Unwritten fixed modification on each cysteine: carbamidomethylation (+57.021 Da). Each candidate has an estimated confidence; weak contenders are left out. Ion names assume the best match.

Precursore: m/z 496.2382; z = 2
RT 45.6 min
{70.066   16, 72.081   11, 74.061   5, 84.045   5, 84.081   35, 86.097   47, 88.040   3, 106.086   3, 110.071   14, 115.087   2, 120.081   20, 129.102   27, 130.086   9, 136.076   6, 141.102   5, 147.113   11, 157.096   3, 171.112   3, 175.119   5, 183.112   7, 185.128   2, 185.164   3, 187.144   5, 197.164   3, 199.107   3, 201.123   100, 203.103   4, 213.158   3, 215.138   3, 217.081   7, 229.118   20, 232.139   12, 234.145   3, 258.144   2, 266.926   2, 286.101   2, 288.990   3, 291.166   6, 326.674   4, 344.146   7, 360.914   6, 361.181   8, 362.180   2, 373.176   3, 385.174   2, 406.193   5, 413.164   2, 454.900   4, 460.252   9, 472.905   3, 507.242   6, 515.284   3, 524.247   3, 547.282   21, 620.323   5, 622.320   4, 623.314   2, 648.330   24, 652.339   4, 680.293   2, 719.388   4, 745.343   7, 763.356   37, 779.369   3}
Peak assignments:
y1	175.119
y2	232.139
y3	361.181
y4	460.252
y5	547.282
y6	648.330
y7	763.356
b2	229.118
b3	344.146
y7-H2O	745.343
y7-H2O++	373.176
a1	88.040
a2	201.123
internal DT	217.081
imm. V	72.081
imm. T	74.061
imm. E-H2O	84.045
imm. L/I	86.097
Interpretation: DLDTSVEGR, 0.99
Modified residues: none | Chemical formula: C39H66N12O18 | Theoretical neutral mass: 990.4618 Da | Error: +0.0 ppm | Explained intensity: 55% | Bond coverage: 7 of 8 | Organism: Bacillus atrophaeus | Observed mass: 990.462 Da

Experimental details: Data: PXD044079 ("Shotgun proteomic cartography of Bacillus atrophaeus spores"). The sample was sourced from Bacillus atrophaeus ATCC 9372. Recorded for this sample: strain: ATCC 9372; material: spores; extract: SDS-PAGE single band, trypsin digest. Proteins were cut into peptides with trypsin. Analysis was carried out on Q Exactive HF.